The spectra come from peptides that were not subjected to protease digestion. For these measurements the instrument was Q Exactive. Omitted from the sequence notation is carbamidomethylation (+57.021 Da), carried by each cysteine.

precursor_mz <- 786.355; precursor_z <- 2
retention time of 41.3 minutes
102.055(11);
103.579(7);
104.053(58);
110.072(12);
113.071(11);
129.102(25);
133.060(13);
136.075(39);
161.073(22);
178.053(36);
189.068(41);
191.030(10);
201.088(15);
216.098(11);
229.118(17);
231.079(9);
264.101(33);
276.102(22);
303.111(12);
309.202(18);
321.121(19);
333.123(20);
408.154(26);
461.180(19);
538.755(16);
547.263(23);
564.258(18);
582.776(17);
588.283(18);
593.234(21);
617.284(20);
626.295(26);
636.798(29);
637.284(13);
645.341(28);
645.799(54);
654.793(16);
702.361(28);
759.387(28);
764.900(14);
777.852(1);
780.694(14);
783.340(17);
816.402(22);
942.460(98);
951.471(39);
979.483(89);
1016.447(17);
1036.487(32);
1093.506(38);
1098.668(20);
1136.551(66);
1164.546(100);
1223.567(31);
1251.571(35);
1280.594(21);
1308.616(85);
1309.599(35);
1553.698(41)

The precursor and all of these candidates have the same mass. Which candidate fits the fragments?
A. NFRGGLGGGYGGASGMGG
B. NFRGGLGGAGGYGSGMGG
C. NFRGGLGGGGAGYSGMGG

Candidate A. Matched b and y ion counts: 18 for A, 12 for B and 13 for C.

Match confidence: very strong, 99%
Marked peaks:
133.060,y2
264.101,y3
321.121,y4
408.154,y5
593.234,y8
645.341,b6
702.361,b7
759.387,b8
816.402,b9
979.483,b10
1036.487,b11
1093.506,b12
547.263,b12(2+)
1164.546,b13
582.776,b13(2+)
1251.571,b14
626.295,b14(2+)
1308.616,b15
303.111,y4-H2O
461.180,y6-H2O
538.755,b12-NH3(2+)
617.284,b14-H2O(2+)
645.799,b15-H2O(2+)
951.471,a10
1136.551,a13
777.852,precursor-NH3(2+)
161.073,int GM-CO
189.068,int GM
216.098,int GAS
276.102,int SGM
333.123,int SGMG
104.053,imm(M)
136.075,imm(Y)